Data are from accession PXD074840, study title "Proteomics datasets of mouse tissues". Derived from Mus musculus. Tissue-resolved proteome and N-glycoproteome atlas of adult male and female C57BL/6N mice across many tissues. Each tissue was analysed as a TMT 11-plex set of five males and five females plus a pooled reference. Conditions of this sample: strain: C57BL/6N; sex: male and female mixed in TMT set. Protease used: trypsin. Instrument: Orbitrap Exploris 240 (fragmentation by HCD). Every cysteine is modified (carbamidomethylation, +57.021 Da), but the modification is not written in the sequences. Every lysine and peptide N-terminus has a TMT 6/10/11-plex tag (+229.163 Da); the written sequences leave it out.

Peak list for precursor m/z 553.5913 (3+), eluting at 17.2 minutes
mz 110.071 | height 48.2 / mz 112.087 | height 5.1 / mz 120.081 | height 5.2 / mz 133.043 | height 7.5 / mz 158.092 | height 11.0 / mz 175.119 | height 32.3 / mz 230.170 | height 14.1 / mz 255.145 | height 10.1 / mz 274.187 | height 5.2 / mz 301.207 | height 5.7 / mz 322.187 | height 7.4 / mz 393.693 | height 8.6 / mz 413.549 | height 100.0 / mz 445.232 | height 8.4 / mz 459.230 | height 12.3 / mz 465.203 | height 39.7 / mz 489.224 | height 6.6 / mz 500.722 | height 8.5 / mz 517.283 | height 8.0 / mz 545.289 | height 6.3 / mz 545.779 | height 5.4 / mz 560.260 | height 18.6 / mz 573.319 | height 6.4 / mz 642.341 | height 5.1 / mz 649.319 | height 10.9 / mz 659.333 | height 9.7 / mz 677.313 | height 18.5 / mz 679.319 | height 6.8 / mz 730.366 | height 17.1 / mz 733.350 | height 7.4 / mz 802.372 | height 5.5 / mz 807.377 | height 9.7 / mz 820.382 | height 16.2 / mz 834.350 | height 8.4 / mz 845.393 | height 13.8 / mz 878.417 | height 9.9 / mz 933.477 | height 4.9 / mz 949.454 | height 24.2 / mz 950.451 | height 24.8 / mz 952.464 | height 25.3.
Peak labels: 175.12: y1 +R | 489.22: y4 +GCP | 560.26: y5 +A | 659.33: y6 +V | 730.37: y7 +A | 845.39: y8 +D | 517.28: b3 +EAS | 677.31: b4 +C | 465.20: b6++ +HD | 500.72: b7++ +A | 158.09: y1-NH3 | 255.15: y2-NH3 | 649.32: a4 | 110.07: imm. H | 112.09: imm. R-NH3 | 133.04: imm. C(cam) | 230.17: whole tag
Assignment: EASCHDAVAGCPR, 0.98
Mods: only the fixed ones
Elemental formula: C63[13C]4H108N21[15N]O23S2
Share of listed intensity explained: 47%
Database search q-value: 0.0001
Protein: Serine protease inhibitor Kazal-type 1 (Spink1, P09036)
Species: Mus musculus
Neutral mass: 1657.752 Da
Order taken from the database: E1-S3, G10-P12